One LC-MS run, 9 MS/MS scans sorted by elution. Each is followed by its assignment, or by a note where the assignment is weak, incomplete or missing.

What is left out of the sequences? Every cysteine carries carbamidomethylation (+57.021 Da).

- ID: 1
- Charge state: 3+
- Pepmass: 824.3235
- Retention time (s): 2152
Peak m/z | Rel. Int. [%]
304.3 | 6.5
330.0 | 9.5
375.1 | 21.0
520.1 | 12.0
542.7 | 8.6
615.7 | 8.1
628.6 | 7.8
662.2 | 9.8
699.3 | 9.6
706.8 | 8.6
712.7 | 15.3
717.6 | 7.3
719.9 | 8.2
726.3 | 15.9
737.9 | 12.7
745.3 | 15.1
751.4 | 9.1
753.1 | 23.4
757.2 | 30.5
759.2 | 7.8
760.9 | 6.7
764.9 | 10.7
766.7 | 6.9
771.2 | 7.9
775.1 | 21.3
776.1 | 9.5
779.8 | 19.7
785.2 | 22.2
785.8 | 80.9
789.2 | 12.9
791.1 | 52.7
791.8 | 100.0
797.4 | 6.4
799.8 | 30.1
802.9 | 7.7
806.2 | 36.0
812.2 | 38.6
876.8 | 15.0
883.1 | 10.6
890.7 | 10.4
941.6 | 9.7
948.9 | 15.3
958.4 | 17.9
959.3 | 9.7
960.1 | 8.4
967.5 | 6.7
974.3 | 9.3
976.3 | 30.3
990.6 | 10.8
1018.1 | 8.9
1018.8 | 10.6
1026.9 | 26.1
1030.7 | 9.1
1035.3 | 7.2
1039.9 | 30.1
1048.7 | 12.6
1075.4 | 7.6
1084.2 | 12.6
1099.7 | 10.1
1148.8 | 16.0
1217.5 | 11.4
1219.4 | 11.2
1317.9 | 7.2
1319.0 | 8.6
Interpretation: SPAYTPQNVDS(ph)ES(ph)ESGSSIAER
Conf.: moderate, 65%
Other contenders: SPAYTPQNVDSES(ph)ES(ph)GSSIAER (very low, 10%); SPAYTPQNVDS(ph)ESES(ph)GSSIAER (very low, 5%); other (very low, 20%)
These differ only in where the modification sits.
From protein: Mediator of RNA polymerase II transcription subunit 1 (Med1, Q925J9)
Peak identities under the best match: 304.3 is y2 | 375.1 is y3 | 662.2 is y6 | 806.2 is y8 | 757.2 is y13(2+) | 976.3 is y17(2+) | 1026.9 is y18(2+) | 520.1 is b5 | 745.3 is b7 | 958.4 is b9 | 876.8 is b15(2+) | 948.9 is b17(2+) | 1148.8 is b21(2+) | 789.2 is y8-17 | 967.5 is y17-18(2+) | 719.9 is b13-98(2+) | 1039.9 is b19-18(2+) | 1035.3 is b20-98(2+) | 1075.4 is b20-18(2+) | 1084.2 is b20(2+) or y10-18 | 791.8 is parent-98(3+) | 959.3 is b9+i

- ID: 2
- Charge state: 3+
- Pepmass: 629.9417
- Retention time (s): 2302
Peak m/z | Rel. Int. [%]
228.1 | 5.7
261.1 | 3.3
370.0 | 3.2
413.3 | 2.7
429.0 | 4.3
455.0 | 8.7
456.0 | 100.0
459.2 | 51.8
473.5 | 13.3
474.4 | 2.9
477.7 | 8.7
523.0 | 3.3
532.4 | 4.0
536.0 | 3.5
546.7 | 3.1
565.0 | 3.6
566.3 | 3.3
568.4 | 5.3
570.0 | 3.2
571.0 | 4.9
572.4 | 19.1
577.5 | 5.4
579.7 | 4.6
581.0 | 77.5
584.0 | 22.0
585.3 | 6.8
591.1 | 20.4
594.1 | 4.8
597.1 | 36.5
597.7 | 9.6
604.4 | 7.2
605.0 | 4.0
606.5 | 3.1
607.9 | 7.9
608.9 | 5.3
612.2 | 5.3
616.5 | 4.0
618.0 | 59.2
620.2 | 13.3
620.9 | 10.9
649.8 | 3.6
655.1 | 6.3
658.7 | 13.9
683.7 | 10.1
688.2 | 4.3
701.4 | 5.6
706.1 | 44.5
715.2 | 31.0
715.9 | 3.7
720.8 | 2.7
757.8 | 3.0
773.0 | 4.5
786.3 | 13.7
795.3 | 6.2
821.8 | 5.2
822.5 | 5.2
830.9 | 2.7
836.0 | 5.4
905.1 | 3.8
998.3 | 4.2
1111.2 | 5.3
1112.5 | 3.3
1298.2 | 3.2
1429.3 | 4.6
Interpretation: NLAT(ph)SADT(ph)PPSTIPGTGK
Conf.: low, 50%
Other contenders: NLATS(ph)ADT(ph)PPSTIPGTGK (low, 40%)
These differ only in where the modification sits.
From protein: Serine/threonine-protein kinase SMG1 (Smg1, Q8BKX6)
Peak identities under the best match: 459.2 is y5 | 572.4 is y6 | 477.7 is y10(2+) | 568.4 is y11(2+) | 795.3 is y15(2+) | 830.9 is y16(2+) | 228.1 is b2 | 658.7 is b12(2+) | 786.3 is y15-18(2+) | 620.2 is b6-18 | 649.8 is b12-18(2+) | 706.1 is b13-18(2+) | 715.2 is b13(2+) or b14-98(2+) | 597.1 is parent-98(3+)

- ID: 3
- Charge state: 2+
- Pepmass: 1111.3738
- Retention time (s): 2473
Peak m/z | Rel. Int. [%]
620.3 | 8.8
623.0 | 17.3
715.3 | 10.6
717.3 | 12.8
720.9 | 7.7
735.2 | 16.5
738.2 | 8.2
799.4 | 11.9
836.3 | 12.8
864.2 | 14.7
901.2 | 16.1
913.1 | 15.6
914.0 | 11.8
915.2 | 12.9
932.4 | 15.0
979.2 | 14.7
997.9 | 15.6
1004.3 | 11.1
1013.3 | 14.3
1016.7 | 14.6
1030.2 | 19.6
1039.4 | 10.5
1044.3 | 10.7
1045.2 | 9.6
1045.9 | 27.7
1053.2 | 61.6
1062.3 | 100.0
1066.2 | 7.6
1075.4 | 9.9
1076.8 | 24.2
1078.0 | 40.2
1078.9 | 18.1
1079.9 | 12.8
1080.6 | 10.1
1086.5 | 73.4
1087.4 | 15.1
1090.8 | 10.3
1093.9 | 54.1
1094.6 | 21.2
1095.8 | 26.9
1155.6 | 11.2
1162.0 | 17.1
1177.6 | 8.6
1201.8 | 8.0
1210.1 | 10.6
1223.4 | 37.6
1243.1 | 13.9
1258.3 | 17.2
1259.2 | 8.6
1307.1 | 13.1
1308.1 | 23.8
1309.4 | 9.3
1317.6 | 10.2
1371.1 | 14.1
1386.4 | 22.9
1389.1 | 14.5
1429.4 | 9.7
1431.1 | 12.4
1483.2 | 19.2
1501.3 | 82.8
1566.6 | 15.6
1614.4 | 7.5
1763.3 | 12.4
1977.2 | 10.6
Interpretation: S(ph)LCS(ph)LDYEDDEDDTQEK
Conf.: very high, 99%
Chemical formula: C82H126N20O46P2S; Explained intensity: 27%; From protein: Protein FAM53A (Fam53a, E9PV82)
Peak identities: 620.3 is y5 | 735.2 is y6 | 864.2 is y7 | 1223.4 is y10 | 1386.4 is y11 | 1501.3 is y12 | 717.3 is y6-18 | 623.0 is b5-98 | 738.2 is b6-98 | 901.2 is b7-98 | 1062.3 is parent-98(2+)

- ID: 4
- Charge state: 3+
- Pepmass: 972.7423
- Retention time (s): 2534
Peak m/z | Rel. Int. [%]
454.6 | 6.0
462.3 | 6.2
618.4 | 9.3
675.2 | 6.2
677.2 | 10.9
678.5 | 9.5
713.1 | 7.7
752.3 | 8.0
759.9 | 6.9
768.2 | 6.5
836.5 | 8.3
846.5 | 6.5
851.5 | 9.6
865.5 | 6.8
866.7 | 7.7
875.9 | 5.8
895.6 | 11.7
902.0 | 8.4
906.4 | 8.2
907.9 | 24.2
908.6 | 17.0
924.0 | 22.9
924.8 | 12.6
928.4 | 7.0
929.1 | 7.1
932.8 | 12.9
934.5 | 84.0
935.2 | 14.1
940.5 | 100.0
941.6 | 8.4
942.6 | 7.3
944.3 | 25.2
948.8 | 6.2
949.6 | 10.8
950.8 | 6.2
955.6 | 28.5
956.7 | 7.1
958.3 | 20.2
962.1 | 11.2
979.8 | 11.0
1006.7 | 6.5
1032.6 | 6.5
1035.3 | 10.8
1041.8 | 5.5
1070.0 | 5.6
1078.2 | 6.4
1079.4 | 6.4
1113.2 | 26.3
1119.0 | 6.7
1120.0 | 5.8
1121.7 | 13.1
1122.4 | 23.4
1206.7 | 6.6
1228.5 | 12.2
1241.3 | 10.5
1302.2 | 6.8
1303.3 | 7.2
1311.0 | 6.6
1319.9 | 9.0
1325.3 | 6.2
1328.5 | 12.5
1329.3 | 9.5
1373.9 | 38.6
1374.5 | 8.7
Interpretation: SQSSEGVSSLSSS(ph)PSNS(ph)LETQSQSLSR
Conf.: very low, 25%
Other contenders: SQSSEGVSSLSS(ph)S(ph)PSNSLETQSQSLSR (very low, 5%); SQSSEGVSSLSSS(ph)PS(ph)NSLETQSQSLSR (very low, 5%); SQSSEGVSSLSS(ph)SPSNS(ph)LETQSQSLSR (very low, 5%); other (low, 60%)
These differ only in where the modification sits.
Peak identities under the best match: 677.2 is y6 | 906.4 is y8 | 1035.3 is y9 | 934.5 is y16(2+) | 675.2 is b7 | 962.1 is b10 | 1303.3 is b13 | 1328.5 is b25(2+) | 944.3 is b10-18 | 752.3 is b16-98(2+) | 1121.7 is y20(2+) or y21-98(2+) | 940.5 is parent-98(3+)

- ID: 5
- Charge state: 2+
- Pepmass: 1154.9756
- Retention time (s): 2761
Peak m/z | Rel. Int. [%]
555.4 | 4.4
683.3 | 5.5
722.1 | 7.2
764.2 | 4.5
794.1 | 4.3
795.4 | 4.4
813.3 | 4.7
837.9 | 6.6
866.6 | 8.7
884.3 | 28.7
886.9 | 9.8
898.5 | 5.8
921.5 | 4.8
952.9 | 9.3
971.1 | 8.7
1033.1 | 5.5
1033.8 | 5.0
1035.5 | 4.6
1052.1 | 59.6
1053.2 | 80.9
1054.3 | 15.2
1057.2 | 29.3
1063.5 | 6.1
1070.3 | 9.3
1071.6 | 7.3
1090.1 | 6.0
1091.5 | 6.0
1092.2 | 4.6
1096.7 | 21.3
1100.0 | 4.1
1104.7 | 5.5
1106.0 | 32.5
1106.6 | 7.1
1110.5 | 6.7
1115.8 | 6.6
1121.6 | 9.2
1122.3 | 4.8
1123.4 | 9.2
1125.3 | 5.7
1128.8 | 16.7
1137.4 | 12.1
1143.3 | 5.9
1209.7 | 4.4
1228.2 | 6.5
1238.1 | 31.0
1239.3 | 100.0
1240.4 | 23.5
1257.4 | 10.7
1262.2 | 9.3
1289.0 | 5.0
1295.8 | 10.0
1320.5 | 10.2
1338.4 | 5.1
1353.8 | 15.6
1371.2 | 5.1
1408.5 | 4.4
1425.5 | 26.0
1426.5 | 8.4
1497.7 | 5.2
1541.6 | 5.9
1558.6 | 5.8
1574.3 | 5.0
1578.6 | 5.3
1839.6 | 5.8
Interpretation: (pyro)-QPTCTELASVSVSQSS(ph)S(ph)LER
Conf.: low, 50%
Other contenders: (pyro)-QPTCTELASVSVSQS(ph)SS(ph)LER (very low, 10%); (pyro)-QPTCTELASVSVSQS(ph)S(ph)SLER (very low, 10%); other (very low, 30%)
These differ only in where the modification sits.
Peak identities under the best match: 1053.2 is y8 | 1239.3 is y10 | 1338.4 is y11 | 1425.5 is y12 | 1839.6 is y16 | 813.3 is b7 | 884.3 is b8 | 971.1 is b9 | 1070.3 is b10 | 1558.6 is b15 | 1320.5 is y11-18 | 1408.5 is y12-17 | 1541.6 is b15-17 | 1106.0 is parent-98(2+) | 1426.5 is y12+i

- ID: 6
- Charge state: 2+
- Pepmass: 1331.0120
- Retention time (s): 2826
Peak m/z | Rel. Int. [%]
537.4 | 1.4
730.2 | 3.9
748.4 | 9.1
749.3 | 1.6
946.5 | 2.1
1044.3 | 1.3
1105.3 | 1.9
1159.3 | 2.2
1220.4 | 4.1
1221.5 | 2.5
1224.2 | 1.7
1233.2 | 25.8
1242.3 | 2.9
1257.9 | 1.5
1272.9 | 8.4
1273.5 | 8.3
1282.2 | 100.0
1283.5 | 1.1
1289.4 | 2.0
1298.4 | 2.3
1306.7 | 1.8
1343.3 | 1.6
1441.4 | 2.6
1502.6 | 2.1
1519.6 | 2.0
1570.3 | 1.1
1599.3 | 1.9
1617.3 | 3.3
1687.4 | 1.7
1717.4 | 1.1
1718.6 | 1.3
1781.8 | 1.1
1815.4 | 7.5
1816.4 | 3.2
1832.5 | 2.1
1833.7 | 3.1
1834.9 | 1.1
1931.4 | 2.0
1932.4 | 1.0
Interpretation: (pyro)-QRPSYDVFEDS(ph)DDS(ph)EPGGPPAPR
Conf.: high, 90%
Chemical formula: C107H155N29O47P2; Explained intensity: 64%
Peak identities: 748.4 is y8 | 1044.3 is y10 | 1159.3 is y11 | 1441.4 is y13 | 1832.5 is y16 | 1931.4 is y17 | 1220.4 is b10 | 1502.6 is b12 | 1617.3 is b13 | 946.5 is y10-98 | 1343.3 is y13-98 | 1833.7 is y17-98 | 1289.4 is b11-98 | 1519.6 is b13-98 | 1282.2 is parent-98(2+) | 749.3 is y8+i | 1221.5 is b10+i | 1932.4 is y17+i

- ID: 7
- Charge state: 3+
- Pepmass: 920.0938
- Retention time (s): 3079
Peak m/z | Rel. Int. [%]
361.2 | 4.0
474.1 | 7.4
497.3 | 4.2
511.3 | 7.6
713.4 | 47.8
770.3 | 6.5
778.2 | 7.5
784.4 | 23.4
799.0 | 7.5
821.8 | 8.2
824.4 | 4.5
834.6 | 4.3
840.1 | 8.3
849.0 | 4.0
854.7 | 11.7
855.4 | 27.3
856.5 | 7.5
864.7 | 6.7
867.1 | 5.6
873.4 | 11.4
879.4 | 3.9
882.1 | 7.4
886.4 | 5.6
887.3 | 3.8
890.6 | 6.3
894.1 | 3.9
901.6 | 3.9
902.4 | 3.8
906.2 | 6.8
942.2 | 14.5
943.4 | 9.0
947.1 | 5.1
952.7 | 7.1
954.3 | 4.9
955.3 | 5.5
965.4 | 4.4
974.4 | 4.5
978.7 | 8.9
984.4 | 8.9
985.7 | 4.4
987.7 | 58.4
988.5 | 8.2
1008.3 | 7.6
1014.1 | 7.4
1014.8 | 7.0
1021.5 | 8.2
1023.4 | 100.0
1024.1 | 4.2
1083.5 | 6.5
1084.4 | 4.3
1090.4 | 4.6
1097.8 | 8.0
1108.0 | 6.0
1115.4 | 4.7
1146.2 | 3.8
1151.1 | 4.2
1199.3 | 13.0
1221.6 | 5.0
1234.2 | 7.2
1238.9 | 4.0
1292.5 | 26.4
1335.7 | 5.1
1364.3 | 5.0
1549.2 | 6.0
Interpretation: S(ph)PGEPSAAVAPAAAGCEAASAAAPAALWR
Conf.: high, 85%
Other contenders: SPGEPS(ph)AAVAPAAAGCEAASAAAPAALWR (very low, 5%)
These differ only in where the modification sits.
Chemical formula: C115H181N34O41PS; Explained intensity: 55%; From protein: NAD-dependent protein deacetylase sirtuin-1 (Sirt1, Q923E4)
Peak identities under the best match: 361.2 is y2 | 713.4 is y6 | 784.4 is y7 | 855.4 is y8 | 942.2 is y20(2+) | 1115.4 is b12 | 873.4 is b19(2+) | 987.7 is b22(2+) | 1023.4 is b23(2+) | 1199.3 is b27(2+) | 1292.5 is b28(2+) | 824.4 is b19-98(2+) | 978.7 is b22-18(2+) | 974.4 is b23-98(2+) | 856.5 is y8+i

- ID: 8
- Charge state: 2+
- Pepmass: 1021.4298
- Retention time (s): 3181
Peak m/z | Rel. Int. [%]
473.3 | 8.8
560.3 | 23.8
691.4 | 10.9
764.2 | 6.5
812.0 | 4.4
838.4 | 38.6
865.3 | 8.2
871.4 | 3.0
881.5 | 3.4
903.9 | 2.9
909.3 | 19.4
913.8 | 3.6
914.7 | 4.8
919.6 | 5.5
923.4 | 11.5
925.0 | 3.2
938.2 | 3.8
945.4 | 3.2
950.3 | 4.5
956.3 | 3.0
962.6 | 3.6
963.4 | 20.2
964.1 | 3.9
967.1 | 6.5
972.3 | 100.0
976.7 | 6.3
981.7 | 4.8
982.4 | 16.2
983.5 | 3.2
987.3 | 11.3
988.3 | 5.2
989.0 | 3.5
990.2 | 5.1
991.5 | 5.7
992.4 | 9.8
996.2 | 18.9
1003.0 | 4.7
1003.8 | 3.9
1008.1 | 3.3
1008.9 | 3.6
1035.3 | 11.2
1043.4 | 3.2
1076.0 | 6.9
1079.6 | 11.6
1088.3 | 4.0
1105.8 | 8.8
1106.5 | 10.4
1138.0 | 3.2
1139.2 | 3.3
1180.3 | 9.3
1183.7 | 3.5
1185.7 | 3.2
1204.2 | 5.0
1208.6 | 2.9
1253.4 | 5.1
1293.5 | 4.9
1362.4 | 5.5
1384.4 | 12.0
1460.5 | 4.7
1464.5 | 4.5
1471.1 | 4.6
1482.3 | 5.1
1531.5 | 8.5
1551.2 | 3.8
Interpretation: SQS(ph)QAS(ph)LTGLAFMSPSNR
Conf.: low, 45%
Other contenders: S(ph)QSQAS(ph)LTGLAFMSPSNR (low, 45%); S(ph)QS(ph)QASLTGLAFMSPSNR (very low, 5%)
These differ only in where the modification sits.
From protein: Cingulin (Cgn, P59242)
Peak identities under the best match: 473.3 is y4 | 560.3 is y5 | 691.4 is y6 | 838.4 is y7 | 909.3 is y8 | 1079.6 is y10 | 963.4 is b8 | 945.4 is b8-18 | 1106.5 is b11-98 | 1253.4 is b12-98 | 1464.5 is b13-18 | 992.4 is a9 | 865.3 is b8-98 or y16-98(2+) | 972.3 is parent-98(2+)

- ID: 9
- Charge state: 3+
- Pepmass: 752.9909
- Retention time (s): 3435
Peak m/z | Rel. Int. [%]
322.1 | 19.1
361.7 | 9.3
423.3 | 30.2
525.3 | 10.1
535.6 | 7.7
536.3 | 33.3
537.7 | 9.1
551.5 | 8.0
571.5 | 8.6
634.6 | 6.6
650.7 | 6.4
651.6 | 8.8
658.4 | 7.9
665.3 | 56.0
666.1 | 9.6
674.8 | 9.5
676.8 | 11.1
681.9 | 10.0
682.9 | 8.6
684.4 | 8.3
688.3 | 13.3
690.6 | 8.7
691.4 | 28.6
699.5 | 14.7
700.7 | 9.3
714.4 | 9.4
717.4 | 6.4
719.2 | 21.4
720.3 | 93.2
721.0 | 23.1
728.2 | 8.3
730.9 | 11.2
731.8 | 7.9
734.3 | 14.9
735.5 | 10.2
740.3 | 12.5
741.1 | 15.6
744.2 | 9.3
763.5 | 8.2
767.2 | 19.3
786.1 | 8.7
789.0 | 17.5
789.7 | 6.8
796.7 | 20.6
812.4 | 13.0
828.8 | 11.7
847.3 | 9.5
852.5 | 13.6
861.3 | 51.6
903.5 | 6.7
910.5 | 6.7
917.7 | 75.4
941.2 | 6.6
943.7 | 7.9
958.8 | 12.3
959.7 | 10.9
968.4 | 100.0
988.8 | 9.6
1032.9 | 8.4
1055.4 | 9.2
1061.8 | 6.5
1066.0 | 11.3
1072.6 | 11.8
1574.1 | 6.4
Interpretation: LSGQNTMGS(ph)QDS(ph)LLEITFR
Conf.: low, 45%
Other contenders: LS(ph)GQNTMGSQDS(ph)LLEITFR (low, 40%); LS(ph)GQNTMGS(ph)QDSLLEITFR (very low, 5%)
These differ only in where the modification sits.
From protein: Carboxyl-terminal PDZ ligand of neuronal nitric oxide synthase protein (Nos1ap, Q9D3A8)
Peak identities under the best match: 322.1 is y2 | 423.3 is y3 | 536.3 is y4 | 665.3 is y5 | 651.6 is y10(2+) | 763.5 is y12(2+) | 828.8 is y13(2+) | 1072.6 is y18(2+) | 740.3 is b13(2+) | 796.7 is b14(2+) | 861.3 is b15(2+) | 917.7 is b16(2+) | 968.4 is b17(2+) | 714.4 is y12-98(2+) | 551.5 is b11-98(2+) | 634.6 is b12-98(2+) | 674.8 is b12-18(2+) | 691.4 is b13-98(2+) | 812.4 is b15-98(2+) | 1032.9 is b18-18(2+) | 720.3 is parent-98(3+)

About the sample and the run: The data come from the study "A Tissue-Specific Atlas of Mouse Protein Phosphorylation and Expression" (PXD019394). Organism: Mus musculus. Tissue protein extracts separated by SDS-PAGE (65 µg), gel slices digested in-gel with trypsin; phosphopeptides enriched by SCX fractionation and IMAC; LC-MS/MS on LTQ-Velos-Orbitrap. The proteins underwent trypsin digestion. Ion dissociation was performed by CID. Fragments were measured at unit resolution, so match them within 0.5 m/z.